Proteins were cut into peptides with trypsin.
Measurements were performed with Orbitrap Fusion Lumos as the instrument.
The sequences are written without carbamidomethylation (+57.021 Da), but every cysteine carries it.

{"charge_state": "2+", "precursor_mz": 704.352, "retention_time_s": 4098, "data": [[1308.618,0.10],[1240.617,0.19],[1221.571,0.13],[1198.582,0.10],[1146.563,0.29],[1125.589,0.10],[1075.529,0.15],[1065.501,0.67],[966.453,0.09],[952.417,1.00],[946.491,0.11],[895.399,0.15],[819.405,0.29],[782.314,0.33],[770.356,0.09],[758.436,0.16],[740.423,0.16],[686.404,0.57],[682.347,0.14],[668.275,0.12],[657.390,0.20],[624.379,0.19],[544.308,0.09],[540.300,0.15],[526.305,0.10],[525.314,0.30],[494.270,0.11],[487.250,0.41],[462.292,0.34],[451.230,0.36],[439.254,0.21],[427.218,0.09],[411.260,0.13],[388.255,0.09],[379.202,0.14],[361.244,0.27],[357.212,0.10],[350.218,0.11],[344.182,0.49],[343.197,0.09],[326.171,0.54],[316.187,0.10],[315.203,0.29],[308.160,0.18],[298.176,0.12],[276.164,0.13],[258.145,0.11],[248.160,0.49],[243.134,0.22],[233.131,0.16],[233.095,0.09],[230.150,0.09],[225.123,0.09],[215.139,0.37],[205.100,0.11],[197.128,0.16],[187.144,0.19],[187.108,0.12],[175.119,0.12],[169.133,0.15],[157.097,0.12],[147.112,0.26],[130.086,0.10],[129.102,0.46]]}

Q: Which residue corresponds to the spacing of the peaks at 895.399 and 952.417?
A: Between the peaks lies a gap of 57.018, matching glycine (G), for which the residue mass is 57.021.

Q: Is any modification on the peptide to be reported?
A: No, nothing to report.

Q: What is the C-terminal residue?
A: Lysine, symbol K.

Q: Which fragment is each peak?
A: 147.11 -> y1 +K, 379.20 -> y3 +TM, 668.28 -> y5 +CE, 782.31 -> y6 +N, 895.40 -> y7 +L, 952.42 -> y8 +G, 1065.50 -> y9 +L, 1308.62 -> y12 +SGV, 187.11 -> b2 +VS, 343.20 -> b4 +GV, 740.42 -> b8, 129.10 -> y1-H2O, 130.09 -> y1-NH3, 1146.56 -> y10-H2O, 315.20 -> a4, 357.21 -> internal SGVL

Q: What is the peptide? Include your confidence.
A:
#1 VSGVLGLNCETMK [very likely, 95%]

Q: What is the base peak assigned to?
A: For m/z 952.417, the assignment is y8: the last 8 residues (GLNCETMK), charge 1+.